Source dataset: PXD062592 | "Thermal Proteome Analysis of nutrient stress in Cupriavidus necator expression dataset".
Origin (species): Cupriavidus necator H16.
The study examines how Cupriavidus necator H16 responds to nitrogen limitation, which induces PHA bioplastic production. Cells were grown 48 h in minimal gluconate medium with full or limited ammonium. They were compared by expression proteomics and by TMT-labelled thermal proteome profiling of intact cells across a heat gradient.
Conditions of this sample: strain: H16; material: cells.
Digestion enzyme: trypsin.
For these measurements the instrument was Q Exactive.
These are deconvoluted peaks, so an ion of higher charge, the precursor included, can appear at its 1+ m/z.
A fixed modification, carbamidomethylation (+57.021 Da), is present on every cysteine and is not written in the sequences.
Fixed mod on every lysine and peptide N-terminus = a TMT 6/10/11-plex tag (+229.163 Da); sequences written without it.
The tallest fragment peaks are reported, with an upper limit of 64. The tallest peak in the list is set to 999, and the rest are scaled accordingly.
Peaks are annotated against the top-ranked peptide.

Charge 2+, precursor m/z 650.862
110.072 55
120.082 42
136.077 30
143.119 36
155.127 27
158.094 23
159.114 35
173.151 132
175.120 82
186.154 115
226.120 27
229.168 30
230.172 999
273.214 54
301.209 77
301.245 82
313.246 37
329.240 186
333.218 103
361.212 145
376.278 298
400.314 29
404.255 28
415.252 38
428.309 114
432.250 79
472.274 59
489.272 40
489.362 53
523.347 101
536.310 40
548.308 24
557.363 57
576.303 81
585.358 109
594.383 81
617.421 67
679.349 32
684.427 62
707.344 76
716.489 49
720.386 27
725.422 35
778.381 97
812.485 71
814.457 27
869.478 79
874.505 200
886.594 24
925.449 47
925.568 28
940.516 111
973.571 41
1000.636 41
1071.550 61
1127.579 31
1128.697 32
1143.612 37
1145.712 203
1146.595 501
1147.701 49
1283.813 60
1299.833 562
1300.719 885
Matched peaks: y1+ = 376.278, y2+ = 523.347, y3+ = 594.383, y4+ = 725.422, y6+ = 869.478, y7+ = 940.516, b1+ = 361.212, b2+ = 432.250, b3+ = 489.272, b4+ = 576.303, b5+ = 707.344, b6+ = 778.381, b7+ = 925.449, a1+ = 333.218, a2+ = 404.255, a4+ = 548.308, a5+ = 679.349, parent+ = 1300.719, imm. F = 120.082, intact tag = 230.172
Top candidate: MAGSMAFK - 99%
Formula: C52[13C]8H99N11[15N]2O14S2 | Theoretical neutral mass: 1299.7085 Da | Matched intensity: 48% | Cleavages seen: 7 of 7 | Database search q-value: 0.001 | Protein match: Elongation factor G (fusA, Q0K611) | Protein's organism: Cupriavidus necator | Measured neutral mass: 1299.709 Da | Residues the ladder does not order: none